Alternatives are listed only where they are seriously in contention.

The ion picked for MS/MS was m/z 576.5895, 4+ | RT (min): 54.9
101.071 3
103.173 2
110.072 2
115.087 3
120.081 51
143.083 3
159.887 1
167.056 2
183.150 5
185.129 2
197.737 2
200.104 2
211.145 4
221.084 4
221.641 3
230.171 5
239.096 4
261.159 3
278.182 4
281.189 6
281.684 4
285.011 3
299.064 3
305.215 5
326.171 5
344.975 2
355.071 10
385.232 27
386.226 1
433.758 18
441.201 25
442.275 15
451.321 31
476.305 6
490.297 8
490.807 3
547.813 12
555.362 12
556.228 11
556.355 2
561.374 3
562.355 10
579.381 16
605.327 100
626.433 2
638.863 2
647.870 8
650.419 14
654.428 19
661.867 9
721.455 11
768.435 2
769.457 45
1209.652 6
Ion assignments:
mz,ion
101.071,imm(Q)
110.072,imm(H)
115.087,internal AA-CO
120.081,imm(F)
143.083,internal AA
183.150,internal PI-CO
185.129,internal LA
200.104,internal AQ
211.145,internal PI
221.641,b1++
261.159,internal IF
278.182,b2++
281.684,y2-NH3++
305.215,cleaved tag
326.171,internal DPI
385.232,b4++
433.758,b5++
441.201,internal DPID
442.275,b1
451.321,y1
490.297,b6++
547.813,b7++
555.362,b2
561.374,y2-H2O
562.355,y2-NH3
579.381,y2
605.327,b8++
626.433,a3
650.419,y3
654.428,b3
661.867,b9++
721.455,y4
769.457,b4
1209.652,b8
Potential peptides: {"[TMTpro]-HLVDPIDDIFLAAQK[TMTpro]": "very strong"}
Error: +4.6 ppm; Bonds covered: 13 of 14; Protein match: D-glutamate cyclase, mitochondrial (Dglucy, Q8BH86); Taxon: Mus musculus

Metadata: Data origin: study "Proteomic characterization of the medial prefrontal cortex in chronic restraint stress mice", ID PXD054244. The sample comes from Mus musculus. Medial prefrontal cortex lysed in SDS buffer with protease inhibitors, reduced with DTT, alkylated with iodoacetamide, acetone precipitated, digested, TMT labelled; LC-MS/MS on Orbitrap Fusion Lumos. The sample: material: medial prefrontal cortex. Digestion of the proteins employed trypsin. The measurements were made on Orbitrap Fusion Lumos.